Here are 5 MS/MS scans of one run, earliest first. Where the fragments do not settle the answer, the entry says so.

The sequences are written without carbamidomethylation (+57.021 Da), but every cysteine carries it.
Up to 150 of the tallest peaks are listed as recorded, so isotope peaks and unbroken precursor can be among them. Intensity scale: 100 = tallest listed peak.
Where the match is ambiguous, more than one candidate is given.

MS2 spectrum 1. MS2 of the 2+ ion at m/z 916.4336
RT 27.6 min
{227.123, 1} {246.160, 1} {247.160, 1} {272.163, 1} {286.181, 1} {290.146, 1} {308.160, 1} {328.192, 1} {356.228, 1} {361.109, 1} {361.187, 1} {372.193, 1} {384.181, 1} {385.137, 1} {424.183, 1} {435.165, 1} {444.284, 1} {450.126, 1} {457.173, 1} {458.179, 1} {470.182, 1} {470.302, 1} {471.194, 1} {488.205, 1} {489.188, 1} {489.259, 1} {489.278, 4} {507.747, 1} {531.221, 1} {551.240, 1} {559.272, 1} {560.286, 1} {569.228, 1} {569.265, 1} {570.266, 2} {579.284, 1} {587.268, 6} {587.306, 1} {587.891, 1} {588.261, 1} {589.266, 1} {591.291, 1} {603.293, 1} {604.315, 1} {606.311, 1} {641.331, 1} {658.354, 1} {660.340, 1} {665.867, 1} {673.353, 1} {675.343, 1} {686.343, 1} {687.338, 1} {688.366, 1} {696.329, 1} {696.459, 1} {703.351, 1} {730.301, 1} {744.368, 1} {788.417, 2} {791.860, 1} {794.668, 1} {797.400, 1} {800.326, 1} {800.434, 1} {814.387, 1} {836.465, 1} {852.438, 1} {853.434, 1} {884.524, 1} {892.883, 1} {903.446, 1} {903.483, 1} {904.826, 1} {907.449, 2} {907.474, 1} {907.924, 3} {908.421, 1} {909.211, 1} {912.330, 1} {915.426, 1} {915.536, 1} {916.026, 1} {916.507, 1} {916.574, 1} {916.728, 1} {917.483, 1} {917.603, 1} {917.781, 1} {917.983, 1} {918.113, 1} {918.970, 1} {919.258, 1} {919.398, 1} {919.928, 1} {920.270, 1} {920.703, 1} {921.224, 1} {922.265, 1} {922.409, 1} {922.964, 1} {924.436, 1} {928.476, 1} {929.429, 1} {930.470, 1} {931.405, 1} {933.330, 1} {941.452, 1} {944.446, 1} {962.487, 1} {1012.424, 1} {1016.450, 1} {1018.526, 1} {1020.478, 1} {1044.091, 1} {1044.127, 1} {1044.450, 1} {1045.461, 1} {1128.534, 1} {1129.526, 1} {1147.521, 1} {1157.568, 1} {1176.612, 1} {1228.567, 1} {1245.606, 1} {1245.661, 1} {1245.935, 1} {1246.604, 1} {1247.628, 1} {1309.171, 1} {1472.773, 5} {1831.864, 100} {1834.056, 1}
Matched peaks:
361.187	y3
489.278	y4
570.266	b10-H2O++
587.268	y5-NH3
675.343	y6
788.417	y7
814.387	b7
903.446	y8
907.924	precursor-NH3++
908.421	precursor-NH3++ isotope
929.429	b8
1016.450	a9
1044.450	b9
1045.461	b9 isotope
1128.534	y10-H2O
1129.526	y10-NH3
1228.567	b11
1472.773	y13
1831.864	precursor
Possible identities:
- (fo)-SEDNIVKDDLADKDAR: long shot

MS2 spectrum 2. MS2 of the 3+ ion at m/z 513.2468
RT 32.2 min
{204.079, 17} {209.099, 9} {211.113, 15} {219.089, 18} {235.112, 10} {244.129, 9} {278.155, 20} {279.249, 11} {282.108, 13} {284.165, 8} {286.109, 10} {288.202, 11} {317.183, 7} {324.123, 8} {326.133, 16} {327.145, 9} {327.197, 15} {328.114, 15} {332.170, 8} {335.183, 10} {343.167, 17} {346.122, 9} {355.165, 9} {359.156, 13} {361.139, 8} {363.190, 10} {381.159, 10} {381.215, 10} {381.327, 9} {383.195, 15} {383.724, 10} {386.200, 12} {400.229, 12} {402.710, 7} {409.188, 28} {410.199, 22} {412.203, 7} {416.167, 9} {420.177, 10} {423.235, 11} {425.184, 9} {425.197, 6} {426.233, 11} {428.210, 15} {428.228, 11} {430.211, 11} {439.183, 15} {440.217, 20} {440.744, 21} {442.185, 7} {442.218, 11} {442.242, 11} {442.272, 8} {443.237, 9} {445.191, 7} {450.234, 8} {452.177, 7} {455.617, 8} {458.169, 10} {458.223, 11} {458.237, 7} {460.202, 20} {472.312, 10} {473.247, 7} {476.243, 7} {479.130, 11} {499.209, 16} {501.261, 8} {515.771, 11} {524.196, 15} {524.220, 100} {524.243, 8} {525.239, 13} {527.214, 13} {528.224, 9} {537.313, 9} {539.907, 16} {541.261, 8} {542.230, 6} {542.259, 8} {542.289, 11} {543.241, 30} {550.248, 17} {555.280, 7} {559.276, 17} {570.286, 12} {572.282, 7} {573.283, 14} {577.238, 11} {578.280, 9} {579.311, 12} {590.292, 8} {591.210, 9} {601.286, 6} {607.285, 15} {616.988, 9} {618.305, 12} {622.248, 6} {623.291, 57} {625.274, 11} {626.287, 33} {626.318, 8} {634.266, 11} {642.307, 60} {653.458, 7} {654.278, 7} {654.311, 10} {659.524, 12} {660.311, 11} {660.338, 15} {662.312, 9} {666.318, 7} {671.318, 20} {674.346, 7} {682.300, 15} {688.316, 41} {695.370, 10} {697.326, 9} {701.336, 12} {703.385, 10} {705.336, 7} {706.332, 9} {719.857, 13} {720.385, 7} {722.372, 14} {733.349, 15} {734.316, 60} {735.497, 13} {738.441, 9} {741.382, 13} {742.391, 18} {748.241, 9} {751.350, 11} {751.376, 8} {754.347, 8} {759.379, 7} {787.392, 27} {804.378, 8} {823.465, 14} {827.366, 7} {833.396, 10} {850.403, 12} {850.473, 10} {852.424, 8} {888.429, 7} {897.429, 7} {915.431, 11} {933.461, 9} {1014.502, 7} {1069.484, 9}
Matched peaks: no assignments
Possible identities: none found

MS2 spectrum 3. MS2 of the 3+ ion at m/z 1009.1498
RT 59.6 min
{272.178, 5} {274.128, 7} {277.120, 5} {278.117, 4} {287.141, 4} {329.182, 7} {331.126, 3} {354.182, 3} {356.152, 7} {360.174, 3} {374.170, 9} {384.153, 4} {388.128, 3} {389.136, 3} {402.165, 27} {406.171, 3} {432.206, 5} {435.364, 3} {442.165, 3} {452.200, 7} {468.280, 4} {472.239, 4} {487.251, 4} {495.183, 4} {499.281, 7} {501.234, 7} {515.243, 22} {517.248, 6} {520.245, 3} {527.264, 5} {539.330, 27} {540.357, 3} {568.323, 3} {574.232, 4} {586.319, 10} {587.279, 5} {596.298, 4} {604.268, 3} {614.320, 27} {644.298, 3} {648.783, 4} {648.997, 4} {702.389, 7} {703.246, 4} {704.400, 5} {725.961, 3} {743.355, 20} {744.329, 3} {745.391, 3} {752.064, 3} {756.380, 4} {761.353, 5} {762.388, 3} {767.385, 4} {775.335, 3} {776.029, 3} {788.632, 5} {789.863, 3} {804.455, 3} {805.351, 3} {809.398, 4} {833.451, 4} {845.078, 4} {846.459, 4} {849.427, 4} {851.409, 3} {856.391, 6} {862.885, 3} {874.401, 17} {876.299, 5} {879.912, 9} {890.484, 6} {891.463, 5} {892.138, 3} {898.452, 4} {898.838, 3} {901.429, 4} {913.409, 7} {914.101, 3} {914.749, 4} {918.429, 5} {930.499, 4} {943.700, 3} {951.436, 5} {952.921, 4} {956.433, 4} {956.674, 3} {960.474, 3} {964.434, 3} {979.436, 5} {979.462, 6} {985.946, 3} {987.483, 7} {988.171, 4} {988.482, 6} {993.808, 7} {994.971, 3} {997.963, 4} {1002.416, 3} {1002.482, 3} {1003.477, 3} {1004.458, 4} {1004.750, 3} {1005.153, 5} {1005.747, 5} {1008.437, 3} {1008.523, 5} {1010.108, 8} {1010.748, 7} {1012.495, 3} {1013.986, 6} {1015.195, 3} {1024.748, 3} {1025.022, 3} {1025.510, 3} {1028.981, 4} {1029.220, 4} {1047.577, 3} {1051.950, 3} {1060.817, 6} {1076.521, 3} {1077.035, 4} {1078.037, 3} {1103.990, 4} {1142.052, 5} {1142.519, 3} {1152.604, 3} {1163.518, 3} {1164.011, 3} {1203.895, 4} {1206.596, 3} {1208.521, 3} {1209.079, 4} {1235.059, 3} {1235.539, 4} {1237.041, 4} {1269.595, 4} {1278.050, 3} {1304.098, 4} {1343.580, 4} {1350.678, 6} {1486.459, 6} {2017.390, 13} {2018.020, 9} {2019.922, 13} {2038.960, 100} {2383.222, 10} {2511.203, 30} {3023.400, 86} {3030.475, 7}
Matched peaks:
331.126	b4
374.170	a5
384.153	b5-H2O
402.165	b5
487.251	a6
515.243	b6
527.264	int P(ox)GKPM
539.330	y5
586.319	a7
596.298	b7-H2O
614.320	b7
702.389	y6
743.355	b8
856.391	b9-H2O
874.401	b9
879.912	b17++
890.484	y8
951.436	b18++
985.946	b19-H2O++
994.971	b19++
1003.477	precursor-NH3+++
1076.521	y19++
1142.052	y20++
1206.596	y21++
1235.059	b23-H2O++
1235.539	b23-NH3++
1350.678	b14-H2O
2511.203	y22
Possible identities:
- SGDAAIVEMVP(ox)GKPMCVE(me)SFSTYPPLGR: long shot
- SGDAAIVEMVPGKPM(ox)CVE(me)SFSTYPPLGR: long shot

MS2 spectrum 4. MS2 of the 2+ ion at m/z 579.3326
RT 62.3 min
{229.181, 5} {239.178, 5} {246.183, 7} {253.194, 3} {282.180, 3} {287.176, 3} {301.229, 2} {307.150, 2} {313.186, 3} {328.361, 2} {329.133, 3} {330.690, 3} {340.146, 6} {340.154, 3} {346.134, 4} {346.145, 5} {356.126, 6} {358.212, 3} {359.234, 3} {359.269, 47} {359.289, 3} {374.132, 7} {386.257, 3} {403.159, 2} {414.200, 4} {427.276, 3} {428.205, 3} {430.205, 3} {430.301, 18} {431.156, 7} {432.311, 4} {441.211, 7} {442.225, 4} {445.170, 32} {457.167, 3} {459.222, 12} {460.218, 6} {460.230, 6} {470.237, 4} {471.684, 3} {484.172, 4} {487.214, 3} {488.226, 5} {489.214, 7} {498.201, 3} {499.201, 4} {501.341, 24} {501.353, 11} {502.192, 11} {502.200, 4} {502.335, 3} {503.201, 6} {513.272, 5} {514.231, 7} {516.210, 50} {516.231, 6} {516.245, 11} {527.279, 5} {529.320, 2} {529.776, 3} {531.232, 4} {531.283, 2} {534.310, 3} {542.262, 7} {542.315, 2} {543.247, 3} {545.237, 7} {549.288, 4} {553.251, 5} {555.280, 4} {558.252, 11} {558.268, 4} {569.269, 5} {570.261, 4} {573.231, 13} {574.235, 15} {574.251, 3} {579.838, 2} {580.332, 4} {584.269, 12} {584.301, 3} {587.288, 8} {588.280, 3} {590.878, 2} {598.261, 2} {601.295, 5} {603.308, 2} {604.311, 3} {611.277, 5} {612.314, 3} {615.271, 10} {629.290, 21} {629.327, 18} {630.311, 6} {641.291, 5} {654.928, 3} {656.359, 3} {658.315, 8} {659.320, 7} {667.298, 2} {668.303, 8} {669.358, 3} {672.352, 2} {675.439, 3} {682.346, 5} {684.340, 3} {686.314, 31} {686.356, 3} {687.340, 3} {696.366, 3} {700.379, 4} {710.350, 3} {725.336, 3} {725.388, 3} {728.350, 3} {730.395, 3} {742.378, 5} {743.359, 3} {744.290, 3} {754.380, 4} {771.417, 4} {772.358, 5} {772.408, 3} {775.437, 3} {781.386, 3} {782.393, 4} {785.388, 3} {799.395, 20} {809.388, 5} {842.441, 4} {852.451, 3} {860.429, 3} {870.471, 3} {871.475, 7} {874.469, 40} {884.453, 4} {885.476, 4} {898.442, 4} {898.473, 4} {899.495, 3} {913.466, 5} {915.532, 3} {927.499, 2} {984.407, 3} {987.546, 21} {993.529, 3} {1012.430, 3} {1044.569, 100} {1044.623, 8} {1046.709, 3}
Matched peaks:
246.183	y2
356.126	int D(-h2o)EF-H2O
359.269	y3
374.132	int D(-h2o)EF
430.301	y4
445.170	int D(-h2o)EFA
501.341	y5
710.350	b7-H2O
728.350	b7
781.386	b8-H2O
799.395	b8
874.469	y8
987.546	y9
993.529	b10-H2O
1044.569	y10
Possible identities:
- IGID(-h2o)EFAALVK: likely
- IGIDE(-h2o)FAALVK: long shot

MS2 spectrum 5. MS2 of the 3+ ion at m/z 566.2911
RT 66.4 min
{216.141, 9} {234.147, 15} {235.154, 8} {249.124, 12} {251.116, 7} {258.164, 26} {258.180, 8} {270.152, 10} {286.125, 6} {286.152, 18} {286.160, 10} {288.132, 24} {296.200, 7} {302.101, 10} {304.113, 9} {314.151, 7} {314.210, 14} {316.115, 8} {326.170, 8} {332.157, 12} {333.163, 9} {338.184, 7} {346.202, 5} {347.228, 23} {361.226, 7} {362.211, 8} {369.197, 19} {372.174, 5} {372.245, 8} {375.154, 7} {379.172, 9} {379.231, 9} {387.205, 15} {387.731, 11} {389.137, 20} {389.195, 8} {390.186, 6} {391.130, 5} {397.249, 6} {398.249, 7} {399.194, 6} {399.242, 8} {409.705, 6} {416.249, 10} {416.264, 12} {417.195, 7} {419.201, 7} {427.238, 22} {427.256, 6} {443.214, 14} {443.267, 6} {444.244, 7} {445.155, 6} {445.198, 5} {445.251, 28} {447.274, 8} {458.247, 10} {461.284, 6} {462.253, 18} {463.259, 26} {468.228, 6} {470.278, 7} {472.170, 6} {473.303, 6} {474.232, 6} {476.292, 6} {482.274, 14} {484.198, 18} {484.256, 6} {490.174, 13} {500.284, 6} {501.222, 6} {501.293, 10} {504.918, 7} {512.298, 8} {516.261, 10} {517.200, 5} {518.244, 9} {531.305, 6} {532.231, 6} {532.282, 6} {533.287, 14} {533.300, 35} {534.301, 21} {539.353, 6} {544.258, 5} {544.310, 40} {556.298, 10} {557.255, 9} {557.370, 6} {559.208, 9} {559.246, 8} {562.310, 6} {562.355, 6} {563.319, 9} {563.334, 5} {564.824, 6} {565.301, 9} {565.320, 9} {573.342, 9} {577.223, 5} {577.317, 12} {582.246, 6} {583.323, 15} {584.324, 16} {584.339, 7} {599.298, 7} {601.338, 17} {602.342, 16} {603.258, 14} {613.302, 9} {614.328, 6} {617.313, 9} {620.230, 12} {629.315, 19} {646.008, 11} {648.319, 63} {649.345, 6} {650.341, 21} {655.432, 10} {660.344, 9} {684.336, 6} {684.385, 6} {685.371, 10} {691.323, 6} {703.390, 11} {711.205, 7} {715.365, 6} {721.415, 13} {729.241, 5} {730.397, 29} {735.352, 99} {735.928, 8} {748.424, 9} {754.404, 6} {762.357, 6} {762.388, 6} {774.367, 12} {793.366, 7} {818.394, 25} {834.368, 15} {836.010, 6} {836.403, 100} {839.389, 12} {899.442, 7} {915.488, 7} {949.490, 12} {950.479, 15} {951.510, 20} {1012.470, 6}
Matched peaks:
234.147	y2
296.200	b3-H2O
302.101	int DAD
314.210	b3
347.228	y3
387.205	int VWT
399.242	int LVW
444.244	y4-H2O
462.253	y4
482.274	b4-H2O
500.284	b4
516.261	y5-NH3
533.287	y5
573.342	a5
583.323	b5-H2O
584.324	b5-H2O isotope
601.338	b5
602.342	b5 isotope
648.319	y6
730.397	b6-H2O
735.352	y7
Possible identities:
- TLVWTFVNSDADLSK selected as M+1: very likely

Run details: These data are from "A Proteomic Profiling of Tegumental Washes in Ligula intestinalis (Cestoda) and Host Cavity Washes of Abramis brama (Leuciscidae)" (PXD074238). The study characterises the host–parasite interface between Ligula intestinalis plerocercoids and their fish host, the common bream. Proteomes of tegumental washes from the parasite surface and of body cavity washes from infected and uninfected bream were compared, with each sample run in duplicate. The peptides come from proteins digested with trypsin. The instrument in this experiment was timsTOF Pro.